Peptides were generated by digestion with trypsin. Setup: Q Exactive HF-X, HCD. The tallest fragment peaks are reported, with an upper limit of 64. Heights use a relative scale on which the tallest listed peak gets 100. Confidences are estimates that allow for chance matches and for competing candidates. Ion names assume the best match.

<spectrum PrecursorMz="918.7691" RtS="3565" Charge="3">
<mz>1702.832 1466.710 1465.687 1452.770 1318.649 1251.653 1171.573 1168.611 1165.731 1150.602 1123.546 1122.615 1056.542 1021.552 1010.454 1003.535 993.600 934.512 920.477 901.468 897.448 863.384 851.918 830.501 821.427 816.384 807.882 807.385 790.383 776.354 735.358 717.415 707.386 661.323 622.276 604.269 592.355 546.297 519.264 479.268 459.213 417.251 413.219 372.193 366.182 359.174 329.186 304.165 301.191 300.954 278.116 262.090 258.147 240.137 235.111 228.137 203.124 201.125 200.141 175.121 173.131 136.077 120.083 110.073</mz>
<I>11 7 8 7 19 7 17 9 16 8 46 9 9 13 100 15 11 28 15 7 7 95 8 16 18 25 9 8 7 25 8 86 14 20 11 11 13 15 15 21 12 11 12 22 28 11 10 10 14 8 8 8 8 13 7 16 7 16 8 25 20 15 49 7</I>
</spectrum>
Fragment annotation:
y1 +R: 175.121
y2 +E: 304.165
y3 +L: 417.251
y4 +E: 546.297
y5 +D: 661.323
y6 +D: 776.354
y7 +S: 863.384
y8 +F: 1010.454
y9 +L: 1123.546
b3 +IDH: 366.182
b4 +L: 479.268
b4++: 240.137
b5 +L: 592.355
b6 +D: 707.386
b7 +N: 821.427
b8 +L: 934.512
b9 +S: 1021.552
b10 +F: 1168.611
b14++: 816.384
b9-H2O: 1003.535
b10-H2O: 1150.602
b13-H2O: 1466.710
b14-H2O++: 807.385
a2: 201.125
internal NL-CO: 200.141
internal NL: 228.137
internal SF: 235.111
internal NM[Oxidation]: 262.090
immonium H: 110.073
immonium F: 120.083
b14-H2O++ iso1: 807.882
Top hit: IDHLLDNLSFSDNM[Oxidation]LFSDDELER, 0.99
PTMs: oxidation on M14 | Monoisotopic mass: 2753.2490 Da | Explained intensity: 60% | Bond coverage: 17 of 22 | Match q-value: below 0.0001 | Protein match: Aldo/keto reductase (KII88_07465, A0AB35G0I0) | Protein positions: 301-323 | Species: Leuconostoc gelidum | Residues the ladder does not order: I1-H3, S11-M14